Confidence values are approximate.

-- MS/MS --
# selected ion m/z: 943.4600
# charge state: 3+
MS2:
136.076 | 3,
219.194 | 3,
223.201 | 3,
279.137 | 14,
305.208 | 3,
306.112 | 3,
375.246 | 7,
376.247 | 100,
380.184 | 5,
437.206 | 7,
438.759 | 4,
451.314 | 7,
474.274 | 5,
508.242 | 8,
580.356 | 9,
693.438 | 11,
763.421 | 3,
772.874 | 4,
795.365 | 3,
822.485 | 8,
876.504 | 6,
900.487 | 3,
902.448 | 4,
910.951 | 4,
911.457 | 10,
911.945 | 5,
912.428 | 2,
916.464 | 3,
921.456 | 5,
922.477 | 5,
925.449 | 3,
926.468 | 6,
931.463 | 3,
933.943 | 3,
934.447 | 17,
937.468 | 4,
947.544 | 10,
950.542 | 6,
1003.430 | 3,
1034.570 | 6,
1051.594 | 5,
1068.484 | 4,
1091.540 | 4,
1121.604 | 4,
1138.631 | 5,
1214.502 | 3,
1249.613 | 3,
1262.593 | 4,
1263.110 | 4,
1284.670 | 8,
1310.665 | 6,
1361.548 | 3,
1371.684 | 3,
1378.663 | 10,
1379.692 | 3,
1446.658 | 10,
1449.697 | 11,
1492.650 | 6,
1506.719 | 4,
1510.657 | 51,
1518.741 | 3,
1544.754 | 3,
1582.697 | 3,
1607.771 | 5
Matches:
1. (itraq8)-TTQQLASSYSM(ox)GDSTQELEK(itraq8) | 90%
PTMs: an iTRAQ 8-plex tag on the N-terminus, oxidation on M11 and an iTRAQ 8-plex tag on K20
Molecular formula: C104[13C]14H194N30[15N]2O45S
Theoretical neutral mass: 2827.4007 Da
Share of listed intensity explained: 24%
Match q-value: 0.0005
Organism: Phaeodactylum tricornutum
Neutral mass: 2827.358 Da
Assigned peaks:
136.076 imm Y
451.314 y1
580.356 y2
693.438 y3
763.421 b4
772.874 y11++
822.485 y4
876.504 b5
937.468 precursor-H2O+++
947.544 b6
950.542 y5
1034.570 b7
1051.594 y6
1121.604 b8
1138.631 y7
1284.670 b9
1310.665 y9
1371.684 b10
1518.741 b11
1544.754 y11

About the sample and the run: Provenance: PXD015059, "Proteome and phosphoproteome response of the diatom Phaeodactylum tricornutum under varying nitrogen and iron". The sample analysed here came from Phaeodactylum tricornutum. Sample details: material: cells. Proteins were cut into peptides with trypsin. Which instrument? LTQ Orbitrap Velos.